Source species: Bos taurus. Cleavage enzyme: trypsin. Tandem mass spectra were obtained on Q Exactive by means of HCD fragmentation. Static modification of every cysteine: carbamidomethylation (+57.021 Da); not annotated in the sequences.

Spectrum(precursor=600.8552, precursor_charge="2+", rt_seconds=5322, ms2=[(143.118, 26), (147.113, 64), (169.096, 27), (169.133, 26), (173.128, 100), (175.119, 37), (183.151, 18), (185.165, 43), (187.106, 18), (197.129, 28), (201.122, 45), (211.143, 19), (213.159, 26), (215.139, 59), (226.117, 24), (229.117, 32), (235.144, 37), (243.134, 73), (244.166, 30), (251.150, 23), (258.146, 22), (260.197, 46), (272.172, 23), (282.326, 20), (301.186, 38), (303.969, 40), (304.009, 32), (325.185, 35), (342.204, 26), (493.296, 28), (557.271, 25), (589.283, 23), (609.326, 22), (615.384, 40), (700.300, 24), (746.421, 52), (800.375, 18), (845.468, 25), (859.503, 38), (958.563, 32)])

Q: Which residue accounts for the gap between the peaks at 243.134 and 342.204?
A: Gap: 99.070 | Match: valine (V) | Residue mass: 99.068

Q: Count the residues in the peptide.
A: Peptide length = 10 residues.

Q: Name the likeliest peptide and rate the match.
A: ELVLMIQNLK [firm]

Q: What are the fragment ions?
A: b2 = 243.134; y1 = 147.113; a2 = 215.139; y6 = 746.421; y2 = 260.197; y5 = 615.384; y7 = 859.503; y8 = 958.563; b3 = 342.204

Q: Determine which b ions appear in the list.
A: b2 and b3.

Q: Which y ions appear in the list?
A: y1, y2, y5, y6, y7 and y8.